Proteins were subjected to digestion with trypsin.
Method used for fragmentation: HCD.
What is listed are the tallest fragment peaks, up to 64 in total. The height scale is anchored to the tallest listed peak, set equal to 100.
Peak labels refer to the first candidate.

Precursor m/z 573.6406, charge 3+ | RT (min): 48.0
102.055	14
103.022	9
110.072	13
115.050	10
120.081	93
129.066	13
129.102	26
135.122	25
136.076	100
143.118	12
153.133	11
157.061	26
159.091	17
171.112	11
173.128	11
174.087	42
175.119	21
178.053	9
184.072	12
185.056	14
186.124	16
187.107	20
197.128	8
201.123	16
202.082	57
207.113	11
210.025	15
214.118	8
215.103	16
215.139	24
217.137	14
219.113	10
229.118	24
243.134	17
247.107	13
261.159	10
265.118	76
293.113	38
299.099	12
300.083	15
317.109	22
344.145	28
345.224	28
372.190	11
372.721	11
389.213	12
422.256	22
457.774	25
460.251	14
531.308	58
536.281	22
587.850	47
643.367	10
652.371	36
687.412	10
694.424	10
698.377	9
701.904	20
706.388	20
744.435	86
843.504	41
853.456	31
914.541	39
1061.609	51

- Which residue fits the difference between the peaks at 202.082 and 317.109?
  The gap amounts to 115.027; the matching residue is aspartate (D) at residue mass 115.027.

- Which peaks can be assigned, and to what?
  175.119 -> y1, 345.224 -> y3, 460.251 -> y4, 687.412 -> y6, 744.435 -> y7, 372.721 -> y7++, 843.504 -> y8, 422.256 -> y8++, 914.541 -> y9, 457.774 -> y9++, 1061.609 -> y10, 531.308 -> y10++, 587.850 -> y11++, 652.371 -> y12++, 701.904 -> y13++, 202.082 -> b2, 317.109 -> b3, 643.367 -> y12-H2O++, 184.072 -> b2-H2O, 185.056 -> b2-NH3, 299.099 -> b3-H2O, 300.083 -> b3-NH3, 174.087 -> a2, 143.118 -> internal-AV-CO, 171.112 -> internal-AV, 187.107 -> internal-DV-CO, 201.123 -> internal-VE-CO, 215.103 -> internal-DV, 215.139 -> internal-EI-CO, 219.113 -> internal-FA, 229.118 -> internal-VE, 243.134 -> internal-EI, 261.159 -> internal-IF, 344.145 -> internal-DVE, 102.055 -> immonium E, 120.081 -> immonium F

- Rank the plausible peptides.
  * NSDVEIFAVGVKDAVR: 99%

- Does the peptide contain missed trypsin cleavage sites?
  1; cleavage was missed after K12.